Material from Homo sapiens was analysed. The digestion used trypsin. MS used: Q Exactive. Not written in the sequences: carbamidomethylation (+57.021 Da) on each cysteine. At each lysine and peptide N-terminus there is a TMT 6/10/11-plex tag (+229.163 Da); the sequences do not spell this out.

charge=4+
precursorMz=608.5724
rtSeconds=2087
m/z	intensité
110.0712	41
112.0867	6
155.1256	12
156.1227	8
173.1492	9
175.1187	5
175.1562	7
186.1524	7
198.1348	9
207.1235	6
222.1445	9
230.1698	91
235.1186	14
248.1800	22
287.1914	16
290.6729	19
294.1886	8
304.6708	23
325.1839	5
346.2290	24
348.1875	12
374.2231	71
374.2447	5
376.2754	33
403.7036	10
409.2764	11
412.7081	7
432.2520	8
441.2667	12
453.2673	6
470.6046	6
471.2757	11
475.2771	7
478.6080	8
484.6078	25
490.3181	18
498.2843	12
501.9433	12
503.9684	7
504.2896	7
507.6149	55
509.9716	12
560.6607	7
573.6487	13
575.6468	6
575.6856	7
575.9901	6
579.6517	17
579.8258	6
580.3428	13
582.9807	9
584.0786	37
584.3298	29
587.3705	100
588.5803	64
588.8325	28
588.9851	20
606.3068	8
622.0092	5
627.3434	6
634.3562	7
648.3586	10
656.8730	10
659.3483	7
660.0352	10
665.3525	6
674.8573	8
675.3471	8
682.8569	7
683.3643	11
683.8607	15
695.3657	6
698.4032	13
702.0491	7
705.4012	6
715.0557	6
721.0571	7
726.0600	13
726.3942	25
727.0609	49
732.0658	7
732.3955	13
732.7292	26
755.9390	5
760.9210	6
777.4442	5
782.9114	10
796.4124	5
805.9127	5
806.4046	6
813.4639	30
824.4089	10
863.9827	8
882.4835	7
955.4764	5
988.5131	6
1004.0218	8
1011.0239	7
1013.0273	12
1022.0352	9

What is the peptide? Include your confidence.
* GSPHSEGGKRS[Phospho]PEPNK [very strong]

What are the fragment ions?
376.2754,y1
490.3181,y2
587.3705,y3
294.1886,y3++
813.4639,y5
287.1914,b1
374.2231,b2
471.2757,b3
304.6708,b4++
695.3657,b5
348.1875,b5++
824.4089,b6
412.7081,b6++
648.3586,b9++
484.6078,b10+++
698.4032,y4-H2O
882.4835,y6-H3PO4
453.2673,b3-H2O
806.4046,b6-H2O
403.7036,b6-H2O++
760.9210,b11-H3PO4++
346.2290,a2
796.4124,a6
584.0786,precursor-H3PO4++++
110.0712,immonium H
112.0867,immonium R-NH3
230.1698,intact tag
584.3298,precursor-H3PO4++++ isotope

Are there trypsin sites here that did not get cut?
Number missed: 2, directly after K9 and R10.